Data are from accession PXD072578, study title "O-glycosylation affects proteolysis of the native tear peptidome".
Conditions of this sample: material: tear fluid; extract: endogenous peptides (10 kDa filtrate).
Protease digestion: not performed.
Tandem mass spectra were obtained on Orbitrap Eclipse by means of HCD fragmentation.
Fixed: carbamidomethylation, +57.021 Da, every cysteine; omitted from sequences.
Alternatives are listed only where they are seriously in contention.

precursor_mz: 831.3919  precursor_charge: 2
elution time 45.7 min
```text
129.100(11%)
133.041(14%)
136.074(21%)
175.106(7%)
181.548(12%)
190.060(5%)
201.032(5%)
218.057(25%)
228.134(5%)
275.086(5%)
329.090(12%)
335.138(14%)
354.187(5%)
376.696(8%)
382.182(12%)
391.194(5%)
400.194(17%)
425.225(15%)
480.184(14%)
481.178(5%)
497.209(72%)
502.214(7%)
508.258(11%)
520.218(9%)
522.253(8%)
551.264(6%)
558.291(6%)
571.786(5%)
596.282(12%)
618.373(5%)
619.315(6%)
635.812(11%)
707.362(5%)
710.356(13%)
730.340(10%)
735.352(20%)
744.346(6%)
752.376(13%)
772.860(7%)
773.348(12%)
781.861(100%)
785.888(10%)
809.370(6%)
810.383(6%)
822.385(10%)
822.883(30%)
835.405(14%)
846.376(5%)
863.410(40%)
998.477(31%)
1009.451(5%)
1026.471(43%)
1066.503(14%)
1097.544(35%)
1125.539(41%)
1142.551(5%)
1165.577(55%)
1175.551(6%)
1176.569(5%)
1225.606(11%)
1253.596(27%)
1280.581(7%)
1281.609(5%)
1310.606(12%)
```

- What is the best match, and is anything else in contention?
  (-17.03)-QNRDVRQYVQGCGV
Posterior probability: 0.99

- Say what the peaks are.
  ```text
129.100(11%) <unassigned>
133.041(14%) <immonium C(cam)>
136.074(21%) <immonium Y>
175.106(7%) <y2>
181.548(12%) <unassigned>
190.060(5%) <unassigned>
201.032(5%) <unassigned>
218.057(25%) <int(GC)>
228.134(5%) <int(VQ)>
275.086(5%) <unassigned>
329.090(12%) <unassigned>
335.138(14%) <y3>
354.187(5%) <a3>
376.696(8%) <unassigned>
382.182(12%) <b3>
391.194(5%) <int(QYV)>
400.194(17%) <unassigned>
425.225(15%) <unassigned>
480.184(14%) <b4-NH3>
481.178(5%) <unassigned>
497.209(72%) <b4>
502.214(7%) <unassigned>
508.258(11%) <unassigned>
520.218(9%) <y5>
522.253(8%) <b8++>
551.264(6%) <unassigned>
558.291(6%) <unassigned>
571.786(5%) <b9++>
596.282(12%) <b5>
618.373(5%) <unassigned>
619.315(6%) <unassigned>
635.812(11%) <b10++>
707.362(5%) <unassigned>
710.356(13%) <y12-NH3++>
730.340(10%) <unassigned>
735.352(20%) <b6-NH3>
744.346(6%) <b12++>
752.376(13%) <b6>
772.860(7%) <b13++>
773.348(12%) <unassigned>
781.861(100%) <unassigned>
785.888(10%) <unassigned>
809.370(6%) <unassigned>
810.383(6%) <unassigned>
822.385(10%) <precursor-H2O++>
822.883(30%) <precursor-NH3++>
835.405(14%) <unassigned>
846.376(5%) <unassigned>
863.410(40%) <b7-NH3>
998.477(31%) <unassigned>
1009.451(5%) <unassigned>
1026.471(43%) <b8-NH3>
1066.503(14%) <y9>
1097.544(35%) <unassigned>
1125.539(41%) <b9-NH3>
1142.551(5%) <b9>
1165.577(55%) <y10>
1175.551(6%) <unassigned>
1176.569(5%) <unassigned>
1225.606(11%) <unassigned>
1253.596(27%) <b10-NH3>
1280.581(7%) <y11>
1281.609(5%) <unassigned>
1310.606(12%) <b11-NH3>
```